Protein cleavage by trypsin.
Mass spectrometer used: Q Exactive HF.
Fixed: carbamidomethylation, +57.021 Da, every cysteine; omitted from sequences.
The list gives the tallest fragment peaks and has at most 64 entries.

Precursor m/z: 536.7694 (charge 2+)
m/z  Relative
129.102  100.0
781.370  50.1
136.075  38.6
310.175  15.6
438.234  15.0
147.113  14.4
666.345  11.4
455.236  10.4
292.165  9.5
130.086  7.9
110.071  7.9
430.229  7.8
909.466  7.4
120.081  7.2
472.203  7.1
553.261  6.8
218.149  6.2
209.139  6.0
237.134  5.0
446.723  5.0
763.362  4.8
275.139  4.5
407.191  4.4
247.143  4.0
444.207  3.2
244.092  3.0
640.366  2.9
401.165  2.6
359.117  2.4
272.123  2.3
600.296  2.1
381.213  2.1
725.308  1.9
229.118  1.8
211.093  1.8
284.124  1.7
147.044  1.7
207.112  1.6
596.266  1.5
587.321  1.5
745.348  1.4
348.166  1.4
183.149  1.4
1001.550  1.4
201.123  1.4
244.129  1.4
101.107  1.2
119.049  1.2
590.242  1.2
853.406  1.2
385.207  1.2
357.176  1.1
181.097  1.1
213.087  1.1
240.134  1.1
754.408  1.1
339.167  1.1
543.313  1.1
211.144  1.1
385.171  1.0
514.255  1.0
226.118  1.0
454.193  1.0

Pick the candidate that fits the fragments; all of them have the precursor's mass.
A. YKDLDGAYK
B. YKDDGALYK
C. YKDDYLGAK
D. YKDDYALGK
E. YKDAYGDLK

Choose A, YKDLDGAYK.

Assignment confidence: 0.99
Assignments: imm. K = 101.107, y1-H2O = 129.102, y1-NH3 = 130.086, imm. Y = 136.075, y1 = 147.113, internal-DL-CO = 201.123, internal-DL = 229.118, internal-DGA = 244.092, internal-KD = 244.129, b2-NH3 = 275.139, b2 = 292.165, y2 = 310.175, internal-LDGA = 357.176, y3 = 381.213, internal-DLDG = 401.165, b3 = 407.191, y4 = 438.234, y8-NH3++ = 446.723, y8++ = 455.236, y5 = 553.261, y6 = 666.345, b7-H2O = 745.348, b7 = 763.362, y7 = 781.370, y8 = 909.466
Probable second peptide in the scan: HVETEEKNPLPDAK, 3+, precursor 536.27. Ions: y2 = 218.149, b2 = 237.134, y4 = 430.229, y5 = 543.313, b5 = 596.266, y6 = 640.366, b6 = 725.308, y7 = 754.408, b7 = 853.406